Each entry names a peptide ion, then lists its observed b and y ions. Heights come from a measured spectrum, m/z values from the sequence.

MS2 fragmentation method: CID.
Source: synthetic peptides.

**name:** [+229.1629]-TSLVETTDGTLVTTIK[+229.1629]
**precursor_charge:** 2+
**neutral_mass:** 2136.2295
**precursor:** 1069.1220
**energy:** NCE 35
• 331.218 -- 110 (b1)
• 376.276 -- 580 (y1)
• 418.250 -- 280 (b2)
• 489.360 -- 270 (y2)
• 531.334 -- 680 (b3)
• 590.407 -- 380 (y3)
• 630.402 -- 660 (b4)
• 691.455 -- 860 (y4)
• 754.424 -- 20 (y12++)
• 759.445 -- 1000 (b5)
• 790.524 -- 500 (y5)
• 803.959 -- 40 (y13++)
• 860.493 -- 380 (b6)
• 903.608 -- 320 (y6)
• 961.540 -- 260 (b7)
• 1004.655 -- 430 (y7)
• 1061.677 -- 400 (y8)
• 1076.567 -- 650 (b8)
• 1133.589 -- 110 (b9)
• 1176.704 -- 390 (y9)
• 1234.636 -- 240 (b10)
• 1277.751 -- 350 (y10)
• 1347.720 -- 280 (b11)
• 1378.799 -- 490 (y11)
• 1446.789 -- 460 (b12)
• 1507.842 -- 490 (y12)
• 1547.837 -- 160 (b13)
• 1606.910 -- 300 (y13)
• 1648.884 -- 70 (b14)
• 1719.994 -- 100 (y14)
• 1761.968 -- 50 (b15)
• 1807.026 -- 120 (y15)

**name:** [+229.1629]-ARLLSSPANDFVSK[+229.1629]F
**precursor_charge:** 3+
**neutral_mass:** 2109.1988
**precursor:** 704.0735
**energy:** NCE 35
• 429.274 -- 20 (b6++)
• 477.800 -- 10 (b7++)
• 513.319 -- 50 (b8++)
• 523.344 -- 70 (y2)
• 570.393 -- 90 (b3)
• 578.814 -- 30 (y8++)
• 610.376 -- 350 (y3)
• 627.854 -- 1000 (b10++)
• 670.856 -- 10 (y10++)
• 683.477 -- 90 (b4)
• 709.445 -- 50 (y4)
• 750.922 -- 250 (b12++)
• 794.438 -- 60 (b13++)
• 856.513 -- 200 (y5)
• 857.541 -- 110 (b6)
• 971.540 -- 40 (y6)
• 973.067 -- 10 (b14++)
• 1025.630 -- 30 (b8)
• 1085.583 -- 20 (y7)
• 1139.673 -- 10 (b9)
• 1156.620 -- 10 (y8)
• 1254.700 -- 30 (b10)

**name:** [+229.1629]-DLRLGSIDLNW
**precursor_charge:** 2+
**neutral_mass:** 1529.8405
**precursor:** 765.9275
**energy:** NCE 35
• 319.140 -- 10 (y2)
• 345.197 -- 160 (b1)
• 436.264 -- 30 (b6++)
• 458.281 -- 10 (b2)
• 492.806 -- 30 (b7++)
• 550.319 -- 1000 (b8++)
• 606.861 -- 60 (b9++)
• 614.382 -- 20 (b3)
• 663.883 -- 230 (b10++)
• 727.466 -- 10 (b4)
• 871.520 -- 10 (b6)
• 984.604 -- 30 (b7)
• 1073.574 -- 10 (y9)
• 1099.631 -- 60 (b8)
• 1186.658 -- 180 (y10)
• 1212.715 -- 40 (b9)
• 1326.758 -- 20 (b10)

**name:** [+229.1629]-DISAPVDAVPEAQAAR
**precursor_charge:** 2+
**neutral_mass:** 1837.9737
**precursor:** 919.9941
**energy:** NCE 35
• 345.197 -- 20 (b1)
• 458.281 -- 20 (b2)
• 516.289 -- 20 (y5)
• 616.350 -- 600 (b4)
• 713.403 -- 40 (b5)
• 742.384 -- 530 (y7)
• 812.472 -- 100 (b6)
• 841.453 -- 100 (y8)
• 912.490 -- 470 (y9)
• 927.498 -- 690 (b7)
• 998.536 -- 190 (b8)
• 1027.517 -- 130 (y10)
• 1097.604 -- 470 (b9)
• 1126.585 -- 40 (y11)
• 1223.638 -- 1000 (y12)
• 1294.675 -- 190 (y13)
• 1323.699 -- 90 (b11)
• 1381.707 -- 310 (y14)
• 1394.736 -- 20 (b12)
• 1494.791 -- 160 (y15)
• 1522.795 -- 10 (b13)
• 1593.832 -- 10 (b14)
• 1664.869 -- 40 (b15)

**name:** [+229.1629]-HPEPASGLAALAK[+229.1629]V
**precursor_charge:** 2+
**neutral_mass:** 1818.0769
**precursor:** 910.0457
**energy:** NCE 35
• 367.229 -- 480 (b1)
• 457.815 -- 10 (y7++)
• 464.282 -- 20 (b2)
• 475.344 -- 50 (y2)
• 486.326 -- 10 (y8++)
• 509.780 -- 50 (b8++)
• 545.298 -- 20 (b9++)
• 546.381 -- 130 (y3)
• 565.361 -- 60 (y10++)
• 580.817 -- 30 (b10++)
• 593.324 -- 300 (b3)
• 637.359 -- 40 (b11++)
• 659.465 -- 110 (y4)
• 678.408 -- 30 (y12++)
• 690.377 -- 30 (b4)
• 726.935 -- 70 (y13++)
• 730.502 -- 120 (y5)
• 761.414 -- 50 (b5)
• 801.540 -- 190 (y6)
• 848.446 -- 100 (b6)
• 851.506 -- 660 (b13++)
• 914.624 -- 20 (y7)
• 971.645 -- 70 (y8)
• 1018.552 -- 40 (b8)
• 1058.677 -- 90 (y9)
• 1089.589 -- 60 (b9)
• 1129.714 -- 40 (y10)
• 1160.626 -- 50 (b10)
• 1226.767 -- 460 (y11)
• 1273.710 -- 70 (b11)
• 1344.747 -- 50 (b12)
• 1355.810 -- 20 (y12)
• 1452.862 -- 1000 (y13)

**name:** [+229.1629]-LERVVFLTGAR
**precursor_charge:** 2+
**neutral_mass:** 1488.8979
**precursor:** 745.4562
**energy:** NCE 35
• 303.178 -- 54 (y3)
• 343.254 -- 284 (b1)
• 404.225 -- 81 (y4)
• 413.771 -- 54 (b5++)
• 472.297 -- 500 (b2)
• 487.305 -- 122 (b6++)
• 509.811 -- 676 (y9++)
• 517.309 -- 95 (y5)
• 543.847 -- 162 (b7++)
• 574.333 -- 135 (y10++)
• 594.371 -- 176 (b8++)
• 622.882 -- 446 (b9++)
• 628.398 -- 284 (b3)
• 658.400 -- 1000 (b10++)
• 664.378 -- 216 (y6)
• 727.466 -- 635 (b4)
• 763.446 -- 203 (y7)
• 826.535 -- 135 (b5)
• 862.515 -- 567 (y8)
• 973.603 -- 122 (b6)
• 1018.616 -- 270 (y9)
• 1086.687 -- 162 (b7)
• 1147.658 -- 41 (y10)
• 1187.735 -- 95 (b8)
• 1244.756 -- 108 (b9)
• 1315.794 -- 676 (b10)

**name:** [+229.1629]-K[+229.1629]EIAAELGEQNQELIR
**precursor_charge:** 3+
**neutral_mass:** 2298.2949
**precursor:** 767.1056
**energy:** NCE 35
• 288.203 -- 20 (y2)
• 294.218 -- 20 (b1++)
• 358.739 -- 290 (b2++)
• 401.287 -- 130 (y3)
• 415.281 -- 190 (b3++)
• 450.749 -- 320 (y7++)
• 486.318 -- 280 (b5++)
• 530.330 -- 60 (y4)
• 550.839 -- 1000 (b6++)
• 587.428 -- 20 (b1)
• 600.323 -- 20 (y10++)
• 607.381 -- 530 (b7++)
• 635.892 -- 280 (b8++)
• 658.388 -- 70 (y5)
• 700.362 -- 230 (y12++)
• 716.471 -- 30 (b2)
• 772.431 -- 100 (y6)
• 821.464 -- 110 (b11++)
• 829.555 -- 50 (b3)
• 885.494 -- 100 (b12++)
• 900.592 -- 230 (b4)
• 950.015 -- 170 (b13++)
• 971.629 -- 60 (b5)
• 1006.557 -- 110 (b14++)
• 1029.532 -- 110 (y8)
• 1063.099 -- 130 (b15++)
• 1086.554 -- 510 (y9)
• 1100.672 -- 110 (b6)
• 1199.638 -- 170 (y10)
• 1213.756 -- 40 (b7)
• 1270.777 -- 20 (b8)
• 1328.680 -- 60 (y11)
• 1399.820 -- 80 (b9)
• 1470.755 -- 60 (y13)
• 1583.839 -- 20 (y14)

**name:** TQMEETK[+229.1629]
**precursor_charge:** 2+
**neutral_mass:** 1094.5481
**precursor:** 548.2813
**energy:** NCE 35
• 230.114 -- 520 (b2)
• 361.154 -- 160 (b3)
• 376.276 -- 530 (y1)
• 433.728 -- 140 (y5++)
• 477.323 -- 590 (y2)
• 490.197 -- 270 (b4)
• 497.757 -- 120 (y6++)
• 606.366 -- 510 (y3)
• 619.239 -- 230 (b5)
• 720.287 -- 200 (b6)
• 735.409 -- 450 (y4)
• 866.449 -- 1000 (y5)

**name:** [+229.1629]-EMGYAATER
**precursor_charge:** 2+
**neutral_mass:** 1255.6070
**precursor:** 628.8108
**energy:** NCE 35
• 175.119 -- 10 (y1)
• 304.162 -- 42 (y2)
• 355.677 -- 146 (y6++)
• 359.213 -- 625 (b1)
• 384.188 -- 10 (y7++)
• 405.209 -- 62 (y3)
• 476.246 -- 125 (y4)
• 490.253 -- 271 (b2)
• 547.283 -- 469 (y5)
• 710.347 -- 760 (y6)
• 767.368 -- 531 (y7)
• 781.375 -- 823 (b5)
• 852.412 -- 812 (b6)
• 898.409 -- 875 (y8)
• 953.460 -- 427 (b7)
• 1082.503 -- 1000 (b8)

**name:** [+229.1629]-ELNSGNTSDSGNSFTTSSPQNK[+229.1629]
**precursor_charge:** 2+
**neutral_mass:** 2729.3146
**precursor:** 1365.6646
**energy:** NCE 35
• 472.297 -- 50 (b2)
• 490.319 -- 60 (y2)
• 586.340 -- 110 (b3)
• 618.377 -- 20 (y3)
• 673.372 -- 70 (b4)
• 715.430 -- 590 (y4)
• 730.393 -- 50 (b5)
• 802.462 -- 250 (y5)
• 844.436 -- 150 (b6)
• 889.494 -- 230 (y6)
• 945.484 -- 90 (b7)
• 990.542 -- 230 (y7)
• 1032.516 -- 70 (b8)
• 1091.589 -- 270 (y8)
• 1130.020 -- 70 (y20++)
• 1147.543 -- 1000 (b9)
• 1234.575 -- 90 (b10)
• 1238.658 -- 130 (y9)
• 1291.596 -- 60 (b11)
• 1325.690 -- 150 (y10)
• 1405.639 -- 160 (b12)
• 1439.733 -- 50 (y11)
• 1492.671 -- 80 (b13)
• 1496.754 -- 110 (y12)
• 1583.786 -- 740 (y13)
• 1639.740 -- 110 (b14)
• 1698.813 -- 80 (y14)
• 1740.787 -- 90 (b15)
• 1785.845 -- 90 (y15)
• 1841.835 -- 60 (b16)
• 1886.893 -- 60 (y16)
• 1928.867 -- 60 (b17)

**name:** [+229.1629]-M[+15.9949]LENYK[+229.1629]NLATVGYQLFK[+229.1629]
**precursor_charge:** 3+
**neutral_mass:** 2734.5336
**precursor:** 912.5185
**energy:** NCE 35
• 376.276 -- 260 (y1)
• 377.206 -- 70 (b1)
• 490.290 -- 30 (b2)
• 523.344 -- 370 (y2)
• 542.324 -- 20 (y7++)
• 592.847 -- 40 (y8++)
• 619.332 -- 60 (b3)
• 627.352 -- 60 (b6++)
• 628.366 -- 20 (y9++)
• 636.428 -- 330 (y3)
• 684.908 -- 190 (y10++)
• 733.375 -- 50 (b4)
• 740.915 -- 340 (b8++)
• 741.930 -- 40 (y11++)
• 764.487 -- 330 (y4)
• 776.434 -- 390 (b9++)
• 826.958 -- 520 (b10++)
• 876.492 -- 270 (b11++)
• 896.439 -- 60 (b5)
• 920.558 -- 50 (y12++)
• 927.550 -- 230 (y5)
• 984.572 -- 1000 (y6)
• 986.534 -- 340 (b13++)
• 1002.090 -- 50 (y13++)
• 1050.564 -- 370 (b14++)
• 1059.112 -- 270 (y14++)
• 1083.640 -- 290 (y7)
• 1107.106 -- 300 (b15++)
• 1123.633 -- 120 (y15++)
• 1180.175 -- 100 (y16++)
• 1180.640 -- 310 (b16++)
• 1184.688 -- 380 (y8)
• 1253.696 -- 80 (b6)
• 1255.725 -- 230 (y9)
• 1367.739 -- 30 (b7)
• 1368.809 -- 60 (y10)
• 1480.823 -- 30 (b8)
• 1482.852 -- 80 (y11)
• 1551.860 -- 10 (b9)
• 1652.908 -- 20 (b10)